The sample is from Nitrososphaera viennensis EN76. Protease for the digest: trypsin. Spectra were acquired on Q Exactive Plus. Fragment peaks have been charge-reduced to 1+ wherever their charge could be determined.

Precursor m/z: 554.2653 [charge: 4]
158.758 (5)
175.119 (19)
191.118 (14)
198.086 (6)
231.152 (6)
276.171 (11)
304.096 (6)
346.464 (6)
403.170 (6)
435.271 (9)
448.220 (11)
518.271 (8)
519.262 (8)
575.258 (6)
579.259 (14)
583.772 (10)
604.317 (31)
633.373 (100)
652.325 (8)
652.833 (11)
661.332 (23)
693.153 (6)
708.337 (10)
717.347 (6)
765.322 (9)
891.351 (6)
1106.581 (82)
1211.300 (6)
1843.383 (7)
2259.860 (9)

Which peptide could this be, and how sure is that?
  FKGDMADQNTAMRDPTLFR: confident

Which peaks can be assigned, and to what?
175.12 [y(1)], 435.27 [y(3)], 633.37 [y(5)], 518.27 [y(8)++], 1106.58 [y(9)], 604.32 [y(10)++], 661.33 [y(11)++], 276.17 [b(2)], 448.22 [b(4)], 579.26 [b(5)], 765.32 [b(7)], 652.33 [y(11)-H2O++], 304.10 [int. GDM]

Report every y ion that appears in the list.
y1, y3, y5, y8, y9, y10 and y11.

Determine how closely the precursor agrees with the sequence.
Expected m/z 554.2662; deviation -1.7 ppm.

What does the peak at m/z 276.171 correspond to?
The signal at m/z 276.171 corresponds to b(2), namely the first 2 residues (FK), charge 1+.